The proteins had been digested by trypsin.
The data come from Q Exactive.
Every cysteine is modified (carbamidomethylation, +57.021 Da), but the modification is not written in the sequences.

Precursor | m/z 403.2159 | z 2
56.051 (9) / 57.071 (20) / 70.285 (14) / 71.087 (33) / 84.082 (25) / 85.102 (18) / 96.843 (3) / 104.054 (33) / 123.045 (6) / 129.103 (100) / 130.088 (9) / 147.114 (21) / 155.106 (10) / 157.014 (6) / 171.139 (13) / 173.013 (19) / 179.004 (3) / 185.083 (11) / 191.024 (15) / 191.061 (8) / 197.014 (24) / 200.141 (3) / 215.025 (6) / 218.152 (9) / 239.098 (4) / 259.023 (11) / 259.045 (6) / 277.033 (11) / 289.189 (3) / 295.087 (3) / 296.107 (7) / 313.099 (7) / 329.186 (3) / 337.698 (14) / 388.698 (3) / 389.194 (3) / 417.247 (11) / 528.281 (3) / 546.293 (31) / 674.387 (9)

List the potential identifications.
MKEGAAAK
Reliability: very strong

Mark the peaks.
147.114	y1
218.152	y2
289.189	y3
417.247	y5
546.293	y6
674.387	y7
337.698	y7 2+
129.103	y1-H2O
130.088	y1-NH3
200.141	y2-H2O
528.281	y6-H2O
329.186	y7-NH3 2+
84.082	immonium K-NH3
104.054	immonium M

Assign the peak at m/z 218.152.
Assignment for m/z 218.152: y2, i.e. the last 2 residues (AK), charge 1+.

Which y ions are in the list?
y1, y2, y3, y5, y6 and y7.

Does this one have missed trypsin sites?
Yes; the enzyme missed 1, after K2.